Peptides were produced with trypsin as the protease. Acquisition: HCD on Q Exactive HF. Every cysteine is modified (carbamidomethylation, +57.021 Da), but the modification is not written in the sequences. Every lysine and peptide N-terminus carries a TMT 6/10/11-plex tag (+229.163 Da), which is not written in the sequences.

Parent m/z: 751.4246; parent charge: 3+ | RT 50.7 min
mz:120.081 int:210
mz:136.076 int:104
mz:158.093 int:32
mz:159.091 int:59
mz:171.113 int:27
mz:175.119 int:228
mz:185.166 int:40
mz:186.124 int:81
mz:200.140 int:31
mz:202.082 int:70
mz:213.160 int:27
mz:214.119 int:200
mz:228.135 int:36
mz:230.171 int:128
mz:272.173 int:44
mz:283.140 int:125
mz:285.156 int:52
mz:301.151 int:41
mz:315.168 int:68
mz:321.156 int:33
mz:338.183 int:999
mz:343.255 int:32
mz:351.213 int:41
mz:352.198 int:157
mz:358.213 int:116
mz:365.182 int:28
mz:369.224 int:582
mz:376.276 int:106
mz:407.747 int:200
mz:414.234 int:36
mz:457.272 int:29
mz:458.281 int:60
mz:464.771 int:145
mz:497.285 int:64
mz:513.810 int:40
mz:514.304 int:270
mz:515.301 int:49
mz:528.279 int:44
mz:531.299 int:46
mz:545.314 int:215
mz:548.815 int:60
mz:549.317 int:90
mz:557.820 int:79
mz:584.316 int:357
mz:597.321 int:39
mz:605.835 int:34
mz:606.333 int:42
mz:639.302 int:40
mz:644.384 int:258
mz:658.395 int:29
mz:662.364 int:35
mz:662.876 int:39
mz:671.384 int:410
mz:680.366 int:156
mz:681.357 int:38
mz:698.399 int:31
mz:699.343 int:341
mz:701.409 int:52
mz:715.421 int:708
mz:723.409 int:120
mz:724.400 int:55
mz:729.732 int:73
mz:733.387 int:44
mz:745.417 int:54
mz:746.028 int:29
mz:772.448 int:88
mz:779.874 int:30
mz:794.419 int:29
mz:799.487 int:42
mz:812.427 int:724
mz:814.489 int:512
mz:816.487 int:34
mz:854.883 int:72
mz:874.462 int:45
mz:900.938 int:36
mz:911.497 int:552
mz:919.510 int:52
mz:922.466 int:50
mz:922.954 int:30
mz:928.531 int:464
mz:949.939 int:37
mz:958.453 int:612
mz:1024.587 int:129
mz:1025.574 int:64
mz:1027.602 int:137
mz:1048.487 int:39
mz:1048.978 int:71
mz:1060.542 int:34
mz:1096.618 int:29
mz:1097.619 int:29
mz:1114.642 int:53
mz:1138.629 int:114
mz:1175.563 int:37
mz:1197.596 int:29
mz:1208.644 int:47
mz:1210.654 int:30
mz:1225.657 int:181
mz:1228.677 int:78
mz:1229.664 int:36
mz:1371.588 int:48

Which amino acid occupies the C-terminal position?
Residue: arginine (R).

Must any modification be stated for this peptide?
None.

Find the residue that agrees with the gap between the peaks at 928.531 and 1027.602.
The match is valine (V): gap 99.071, residue mass 99.068.

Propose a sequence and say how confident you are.
IDSVAVNVSNLVLDSQPPR (99%)

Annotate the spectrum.
  158.093 y1-NH3
  171.113 internal VA
  175.119 y1
  185.166 internal LV-CO
  186.124 internal VN-CO
  200.140 internal NL-CO
  202.082 internal SN
  213.160 internal LV
  214.119 internal VN
  228.135 internal NL
  230.171 intact tag
  272.173 y2
  283.140 internal NVS-H2O
  285.156 internal AVN
  301.151 internal NVS
  315.168 internal SNL
  343.255 b1
  351.213 y3-H2O
  352.198 y3-NH3
  369.224 y3
  414.234 internal VSNL
  458.281 b2
  497.285 y4
  545.314 b3
  584.316 y5
  644.384 b4
  699.343 y6
  715.421 b5
  745.417 precursor-H2O³⁺
  794.419 y7-H2O
  812.427 y7
  814.489 b6
  911.497 y8
  928.531 b7
  1024.587 y9
  1027.602 b8
  1096.618 b9-H2O
  1097.619 b9-H2O M+1
  1114.642 b9
  1138.629 y10
  1225.657 y11
  1228.677 b10

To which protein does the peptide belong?
ubiquitinyl hydrolase 1 (Otud6b, A0A1W2Q6D9), residues 110 to 128 (shared; other genes: 2).

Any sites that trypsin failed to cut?
No missed sites.